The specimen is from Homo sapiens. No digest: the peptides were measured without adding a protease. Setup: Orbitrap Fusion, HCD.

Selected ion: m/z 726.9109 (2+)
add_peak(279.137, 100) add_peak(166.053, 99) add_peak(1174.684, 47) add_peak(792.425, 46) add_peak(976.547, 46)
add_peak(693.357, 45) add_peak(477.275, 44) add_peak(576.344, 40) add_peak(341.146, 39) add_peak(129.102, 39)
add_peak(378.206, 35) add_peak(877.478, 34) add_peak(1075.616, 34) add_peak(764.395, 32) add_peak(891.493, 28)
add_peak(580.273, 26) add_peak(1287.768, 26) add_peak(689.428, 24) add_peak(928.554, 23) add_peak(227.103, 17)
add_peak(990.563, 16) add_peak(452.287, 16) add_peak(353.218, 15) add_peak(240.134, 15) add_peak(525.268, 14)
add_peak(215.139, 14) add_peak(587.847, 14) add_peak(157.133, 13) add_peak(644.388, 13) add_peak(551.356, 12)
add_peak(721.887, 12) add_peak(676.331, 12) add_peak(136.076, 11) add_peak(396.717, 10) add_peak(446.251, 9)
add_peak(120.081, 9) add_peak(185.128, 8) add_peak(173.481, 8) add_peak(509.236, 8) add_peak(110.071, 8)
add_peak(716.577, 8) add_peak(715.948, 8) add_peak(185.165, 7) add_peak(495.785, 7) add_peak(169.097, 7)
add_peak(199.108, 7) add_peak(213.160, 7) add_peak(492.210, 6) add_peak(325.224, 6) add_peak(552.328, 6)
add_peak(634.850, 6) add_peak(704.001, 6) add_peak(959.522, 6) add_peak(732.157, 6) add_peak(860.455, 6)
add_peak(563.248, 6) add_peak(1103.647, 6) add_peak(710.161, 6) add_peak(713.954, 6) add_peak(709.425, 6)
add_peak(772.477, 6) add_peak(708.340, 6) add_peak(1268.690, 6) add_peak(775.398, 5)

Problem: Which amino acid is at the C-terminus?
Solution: It is methionine (M).

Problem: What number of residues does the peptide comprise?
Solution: Residue count: 14.

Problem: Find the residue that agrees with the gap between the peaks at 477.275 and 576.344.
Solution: The observed gap, 99.069, agrees with the residue mass of valine (V), 99.068.

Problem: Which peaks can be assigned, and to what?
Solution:
* 166.053 = y1 +M[+15.9949]
* 279.137 = y2 +L
* 378.206 = y3 +V
* 477.275 = y4 +V
* 576.344 = y5 +V
* 689.428 = y6 +L
* 928.554 = y9 +PAA
* 1268.690 = y12 +PEN
* 185.128 = b2 +AL
* 525.268 = b5 +PEN
* 693.357 = b7 +PA
* 764.395 = b8 +A
* 877.478 = b9 +L
* 976.547 = b10 +V
* 1075.616 = b11 +V
* 1174.684 = b12 +V
* 1287.768 = b13 +L
* 215.139 = y2-CH4SO
* 676.331 = b7-NH3
* 860.455 = b9-NH3
* 959.522 = b10-NH3
* 157.133 = a2
* 169.097 = int. PA
* 185.165 = int. LV-CO
* 199.108 = int. PE-CO
* 213.160 = int. LV
* 227.103 = int. PE
* 240.134 = int. PAA
* 341.146 = int. PEN
* 353.218 = int. PAAL
* 452.287 = int. PAALV
* 509.236 = int. PENPA
* 551.356 = int. PAALVV
* 580.273 = int. PENPAA

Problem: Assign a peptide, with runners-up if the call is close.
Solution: ALPENPAALVVVLM[+15.9949] (prob. 99%)

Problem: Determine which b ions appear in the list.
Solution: b2, b5, b7, b8, b9, b10, b11, b12 and b13.

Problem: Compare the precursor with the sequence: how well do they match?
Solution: Compared with the calculated m/z (726.9102), the error amounts to +1.0 ppm.

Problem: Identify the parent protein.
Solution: C-type mannose receptor 2 (MRC2, Q9UBG0), residues 1407 to 1420.